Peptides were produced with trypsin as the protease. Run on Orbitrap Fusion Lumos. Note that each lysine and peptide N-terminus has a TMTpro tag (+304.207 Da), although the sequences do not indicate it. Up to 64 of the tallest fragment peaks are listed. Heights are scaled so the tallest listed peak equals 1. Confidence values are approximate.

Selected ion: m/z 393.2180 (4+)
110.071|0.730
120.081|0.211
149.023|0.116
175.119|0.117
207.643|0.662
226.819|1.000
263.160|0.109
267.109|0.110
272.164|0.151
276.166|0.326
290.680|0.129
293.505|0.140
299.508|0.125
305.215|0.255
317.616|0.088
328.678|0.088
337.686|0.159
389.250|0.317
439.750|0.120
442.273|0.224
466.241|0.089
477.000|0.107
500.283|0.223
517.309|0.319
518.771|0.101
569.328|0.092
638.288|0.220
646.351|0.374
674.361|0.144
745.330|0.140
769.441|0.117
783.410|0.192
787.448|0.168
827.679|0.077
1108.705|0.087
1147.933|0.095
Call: HTMIHEQITR
Confidence: 99%
Other contenders: n/a
Modified residues: only the fixed ones
Elemental formula: C61[13C]7H113N19[15N]2O19S
Calculated mass: 1568.8418 Da
Precursor error: +0.7 ppm
Bonds covered: 9 of 9
Neutral mass: 1568.843 Da
Stretches of unproven order: none
Ions assigned:
mz,ion
175.119,y1
276.166,y2
389.250,y3
517.309,y4
646.351,y5
783.410,y6
442.273,b1
272.164,b2++
674.361,b3
337.686,b3++
787.448,b4
500.283,y4-NH3
439.750,y7-H2O++
263.160,b2-H2O++
328.678,b3-H2O++
769.441,b4-H2O
267.109,internal HE
110.071,imm(H)
305.215,whole tag